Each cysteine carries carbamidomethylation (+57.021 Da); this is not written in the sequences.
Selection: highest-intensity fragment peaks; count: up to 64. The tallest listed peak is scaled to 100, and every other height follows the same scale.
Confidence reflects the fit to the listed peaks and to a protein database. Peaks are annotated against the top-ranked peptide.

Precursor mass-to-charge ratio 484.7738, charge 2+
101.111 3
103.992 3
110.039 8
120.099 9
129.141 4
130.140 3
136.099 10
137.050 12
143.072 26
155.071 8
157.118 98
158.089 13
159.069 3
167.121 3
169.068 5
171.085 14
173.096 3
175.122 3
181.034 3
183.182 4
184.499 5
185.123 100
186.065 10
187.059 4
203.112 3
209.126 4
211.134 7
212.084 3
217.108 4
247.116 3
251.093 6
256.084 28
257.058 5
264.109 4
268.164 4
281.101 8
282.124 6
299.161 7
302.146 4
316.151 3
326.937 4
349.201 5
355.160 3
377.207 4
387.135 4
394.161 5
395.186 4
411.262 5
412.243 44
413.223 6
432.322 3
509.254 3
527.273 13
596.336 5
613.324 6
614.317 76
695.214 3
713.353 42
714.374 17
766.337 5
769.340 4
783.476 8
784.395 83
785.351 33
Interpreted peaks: 299.16 = y2, 412.24 = y3, 527.27 = y4, 713.35 = y6, 185.12 = b2, 784.40 = b8, 509.25 = y4-H2O
Possible peptides:
* ALAVSDLNR(+10.01)	99%
Modifications: a heavy SILAC label on R9
Elemental formula: C34[13C]6H71N9[15N]4O14
Theoretical neutral mass: 967.5326 Da
Error: +0.4 ppm
Bond coverage: 6 of 8
Protein match: Pyruvate carboxylase, mitochondrial (PC, P11498)
Position in protein: 1062-1070
Taxon: Homo sapiens
Neutral mass: 967.533 Da
Order taken from the database: A1-L2, V4-S5

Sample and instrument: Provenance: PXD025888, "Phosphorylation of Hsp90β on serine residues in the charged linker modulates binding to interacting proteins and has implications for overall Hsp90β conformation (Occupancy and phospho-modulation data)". Sample origin: Homo sapiens. Measurements were performed with Orbitrap Fusion as the instrument.